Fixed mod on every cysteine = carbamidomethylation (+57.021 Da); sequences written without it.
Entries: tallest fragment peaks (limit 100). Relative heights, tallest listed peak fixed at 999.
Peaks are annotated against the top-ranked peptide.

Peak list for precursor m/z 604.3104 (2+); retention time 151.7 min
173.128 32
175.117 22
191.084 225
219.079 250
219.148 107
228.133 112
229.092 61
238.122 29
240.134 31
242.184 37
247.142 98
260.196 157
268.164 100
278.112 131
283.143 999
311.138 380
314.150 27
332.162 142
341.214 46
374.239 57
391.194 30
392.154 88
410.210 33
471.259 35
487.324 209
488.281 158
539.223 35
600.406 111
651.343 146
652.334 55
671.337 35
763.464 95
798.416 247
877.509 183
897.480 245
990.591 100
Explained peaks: y2 +LK at 260.196, y3 +N at 374.239, y4 +N at 488.281, y5 +Y at 651.343, y6 +F at 798.416, y7 +V at 897.480, b2 +YF at 311.138, b3 +V at 410.210, y2-H2O at 242.184, y4-NH3 at 471.259, y6-NH3 2+ at 391.194, a2 at 283.143, internal FV-CO at 219.148, internal NL at 228.133, internal NN at 229.092, internal FV at 247.142, internal YN at 278.112, internal YNN at 392.154, internal FYNN at 539.223
Assignment: YFVFYNNLK
Probability: 0.99
Other possibilities: -
Modified residues: none | Elemental formula: C61H82N12O14 | Theoretical neutral mass: 1206.6073 Da | Intensity explained: 65% | Bonds covered: 6 of 8
Likely also present: M[Oxidation]ALNYIGGILK (2+, m/z 604.84): b2 at 219.079, b3 at 332.162, y5 at 487.324, y6 at 600.406, y7 at 763.464, y8 at 877.509, y9 at 990.591

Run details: Recorded for this sample: organism: Trichodesmium; material: colonies of mixed morphology; setting: open ocean surface, subtropical Atlantic; extract: SDS protein extract, tryptic digest. Digest: trypsin. The instrument in this experiment was Q Exactive HF.